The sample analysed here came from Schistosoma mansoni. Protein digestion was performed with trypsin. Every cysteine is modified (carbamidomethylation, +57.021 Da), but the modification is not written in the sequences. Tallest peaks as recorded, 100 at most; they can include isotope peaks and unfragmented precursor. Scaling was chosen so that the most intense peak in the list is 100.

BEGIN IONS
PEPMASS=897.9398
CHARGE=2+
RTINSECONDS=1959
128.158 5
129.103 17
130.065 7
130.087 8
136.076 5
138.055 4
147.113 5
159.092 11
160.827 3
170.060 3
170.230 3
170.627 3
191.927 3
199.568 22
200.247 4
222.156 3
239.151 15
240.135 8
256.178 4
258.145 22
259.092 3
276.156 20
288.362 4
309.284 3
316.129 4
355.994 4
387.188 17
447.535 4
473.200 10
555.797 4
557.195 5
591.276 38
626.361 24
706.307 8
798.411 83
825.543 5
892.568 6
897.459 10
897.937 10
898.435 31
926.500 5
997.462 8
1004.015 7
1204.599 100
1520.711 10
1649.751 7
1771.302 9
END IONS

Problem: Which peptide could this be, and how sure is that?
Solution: VRQLEGDKYDWEEK (firm)

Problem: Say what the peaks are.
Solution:
y1-H2O: 129.103
y1-NH3: 130.087
Imm-Y: 136.076
y1: 147.113
Imm-W: 159.092
b2-NH3: 239.151
b2: 256.178
y2-H2O: 258.145
internal EE: 259.092
y2: 276.156
internal WE: 316.129
y3-H2O: 387.188
y4: 591.276
b5: 626.361
y5: 706.307
b7: 798.411
prec^2: 897.937
b8: 926.500
y7: 997.462
b10: 1204.599

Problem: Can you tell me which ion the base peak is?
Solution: The ion at m/z 1204.599 is b10, corresponding to the first 10 residues (VRQLEGDKYD), charge 1+.